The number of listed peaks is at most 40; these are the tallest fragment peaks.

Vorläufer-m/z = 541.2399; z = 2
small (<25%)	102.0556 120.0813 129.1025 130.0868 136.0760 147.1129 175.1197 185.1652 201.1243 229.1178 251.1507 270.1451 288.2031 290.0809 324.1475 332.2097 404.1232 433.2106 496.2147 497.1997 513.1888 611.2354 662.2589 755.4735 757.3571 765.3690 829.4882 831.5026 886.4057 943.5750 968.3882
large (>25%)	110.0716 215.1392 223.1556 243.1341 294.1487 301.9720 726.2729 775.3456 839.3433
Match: LELDDSDM[Oxidation]K
Confidence: 0.99
Precursor error: +0.7 ppm; Explained intensity: 53%; Backbone bonds with an ion: 5 of 8; Residues whose order the peaks leave open: L3-D4, D5-D7
Fragment ions: a2 (215.1392) | b2 (243.1341) | y7 (839.3433) | y7-64 (775.3456) | y2 (294.1487) | y1-18 (129.1025) | immonium E (102.0556) | y1 (147.1129) | y8 (968.3882) | y6-64 (662.2589) | y5 (611.2354) | internal LD-28 (201.1243) | internal LD (229.1178) | y1-17 (130.0868)

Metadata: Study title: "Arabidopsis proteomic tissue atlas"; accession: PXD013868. Derived from Arabidopsis thaliana. Experimental condition: strain: Columbia-0; genotype: wild type. Enzymatic digestion was performed using trypsin. For these measurements the instrument was Q Exactive HF and fragmentation was done by HCD.